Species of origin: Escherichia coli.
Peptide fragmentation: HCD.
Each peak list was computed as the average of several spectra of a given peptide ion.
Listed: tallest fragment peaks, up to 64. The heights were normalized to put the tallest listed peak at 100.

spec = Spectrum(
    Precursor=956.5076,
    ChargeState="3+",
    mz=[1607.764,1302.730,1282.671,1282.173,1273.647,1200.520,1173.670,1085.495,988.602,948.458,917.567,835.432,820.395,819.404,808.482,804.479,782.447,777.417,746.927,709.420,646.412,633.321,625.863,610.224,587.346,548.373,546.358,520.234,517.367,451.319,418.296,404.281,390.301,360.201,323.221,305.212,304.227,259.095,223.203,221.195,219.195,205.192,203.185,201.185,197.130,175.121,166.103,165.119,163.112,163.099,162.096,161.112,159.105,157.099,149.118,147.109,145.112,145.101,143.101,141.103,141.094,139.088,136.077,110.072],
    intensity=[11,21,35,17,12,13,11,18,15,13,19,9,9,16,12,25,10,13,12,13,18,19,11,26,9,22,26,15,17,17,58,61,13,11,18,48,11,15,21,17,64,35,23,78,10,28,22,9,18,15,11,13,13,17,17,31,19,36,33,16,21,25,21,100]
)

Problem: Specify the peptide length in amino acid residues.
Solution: Peptide length = 18 residues.

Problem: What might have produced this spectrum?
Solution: (itraq8)-LQYVNEALK(itraq8)DEHWIC(cam)GQR
How sure: 0.99

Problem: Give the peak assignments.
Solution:
- immonium H, 110.072
- immonium Y, 136.077
- y1, 175.121
- tag ion, 305.212
- y3, 360.201
- a1, 390.301
- b1, 418.296
- y4, 520.234
- b2, 546.358
- y5, 633.321
- b3, 709.420
- b4, 808.482
- y6, 819.404
- y6 13C, 820.395
- y8, 1085.495
- y9, 1200.520

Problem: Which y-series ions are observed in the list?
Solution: y1, y3, y4, y5, y6, y8 and y9.

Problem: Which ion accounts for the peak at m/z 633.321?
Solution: m/z 633.321 is assigned as y5, that is, the last 5 residues (ICGQR), charge 1+.